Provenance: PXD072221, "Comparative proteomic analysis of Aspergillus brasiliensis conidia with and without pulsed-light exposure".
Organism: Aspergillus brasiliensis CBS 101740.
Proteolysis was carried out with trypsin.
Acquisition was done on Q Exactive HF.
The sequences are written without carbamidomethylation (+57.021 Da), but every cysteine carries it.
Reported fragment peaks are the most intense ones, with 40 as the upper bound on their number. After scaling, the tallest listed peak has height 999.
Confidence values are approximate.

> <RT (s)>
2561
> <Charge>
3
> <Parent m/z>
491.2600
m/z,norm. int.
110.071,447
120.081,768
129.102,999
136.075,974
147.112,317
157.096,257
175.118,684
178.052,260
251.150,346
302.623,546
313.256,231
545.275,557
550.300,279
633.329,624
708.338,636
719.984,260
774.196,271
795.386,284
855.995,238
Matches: {"HLDLATIYQNQR": "90%"}
Modifications: none
Calculated monoisotopic mass: 1470.7579 Da
Matched intensity: 51%
Backbone bonds with an ion: 5 of 11
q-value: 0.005
Protein's organism: Aspergillus brasiliensis
Peak labels:
y1	175.118
y4	545.275
y5	708.338
b2	251.150
b5	550.300
b6-H2O	633.329
imm(H)	110.071
imm(Y)	136.075